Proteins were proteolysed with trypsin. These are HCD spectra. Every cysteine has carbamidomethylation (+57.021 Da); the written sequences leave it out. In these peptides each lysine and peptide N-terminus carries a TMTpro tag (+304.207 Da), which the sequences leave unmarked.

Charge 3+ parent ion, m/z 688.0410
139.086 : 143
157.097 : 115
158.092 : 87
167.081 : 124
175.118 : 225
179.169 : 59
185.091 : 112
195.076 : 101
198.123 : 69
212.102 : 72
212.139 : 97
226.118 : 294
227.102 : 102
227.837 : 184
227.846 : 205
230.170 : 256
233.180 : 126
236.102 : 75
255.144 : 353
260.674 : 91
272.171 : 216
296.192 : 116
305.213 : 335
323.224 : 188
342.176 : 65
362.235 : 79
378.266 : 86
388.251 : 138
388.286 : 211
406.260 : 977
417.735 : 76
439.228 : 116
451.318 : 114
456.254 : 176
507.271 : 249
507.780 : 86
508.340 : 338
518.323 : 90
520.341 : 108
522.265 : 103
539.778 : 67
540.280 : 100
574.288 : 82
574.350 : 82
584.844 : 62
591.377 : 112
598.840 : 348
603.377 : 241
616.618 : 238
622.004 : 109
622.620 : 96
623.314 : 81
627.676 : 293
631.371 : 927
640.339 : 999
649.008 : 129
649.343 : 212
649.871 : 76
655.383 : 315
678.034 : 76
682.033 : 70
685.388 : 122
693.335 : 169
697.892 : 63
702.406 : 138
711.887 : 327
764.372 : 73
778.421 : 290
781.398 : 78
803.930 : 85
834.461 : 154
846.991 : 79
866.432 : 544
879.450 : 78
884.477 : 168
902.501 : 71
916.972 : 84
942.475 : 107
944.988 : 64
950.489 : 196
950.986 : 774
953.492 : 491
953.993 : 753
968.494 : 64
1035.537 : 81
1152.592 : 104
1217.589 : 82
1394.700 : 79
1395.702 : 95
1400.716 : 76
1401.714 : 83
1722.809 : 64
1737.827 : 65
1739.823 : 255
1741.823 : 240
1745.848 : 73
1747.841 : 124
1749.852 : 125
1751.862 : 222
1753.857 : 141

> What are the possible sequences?
SDGEAKPEPSPSPR [high]

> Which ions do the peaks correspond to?
y1-NH3 (158.092); y1 (175.118); y2-NH3 (255.144); y2 (272.171); intact tag (305.213); y3-NH3 (342.176); y4-NH3 (439.228); y4 (456.254); b2 (507.271); b6++ (598.840); y6-NH3 (623.314); y6 (640.339); y9++ (649.871); precursor-H2O+++ (682.033); y10++ (685.388); b4 (693.335); b8++ (711.887); b5 (764.372); y12++ (778.421); b10++ (803.930); y8 (866.432)